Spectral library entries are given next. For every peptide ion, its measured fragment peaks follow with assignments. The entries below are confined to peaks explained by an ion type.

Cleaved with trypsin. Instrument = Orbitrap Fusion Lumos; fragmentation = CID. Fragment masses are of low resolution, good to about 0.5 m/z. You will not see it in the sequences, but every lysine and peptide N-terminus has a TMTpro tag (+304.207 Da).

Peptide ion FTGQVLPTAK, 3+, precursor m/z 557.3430
360.83	916 (y(4)²⁺)
417.40	97 (y(5)²⁺)
419.31	429 (b(5)²⁺)
451.37	219 (y(1))
475.91	1000 (b(6)²⁺)
522.36	112 (y(2))
524.48	34 (b(7)²⁺)
551.36	318 (parent-H2O³⁺)
601.54	310 (b(9)-H2O²⁺)
610.54	207 (b(9)²⁺ or b(3))
623.46	38 (y(3))
702.49	111 (y(4)-H2O)
720.53	581 (y(4))
721.49	151 (y(4) M+1)
738.48	34 (b(4))
837.52	167 (b(5))
838.43	36 (b(5) M+1)
950.64	467 (b(6))
951.65	191 (b(6) M+1)
Match probability: 99%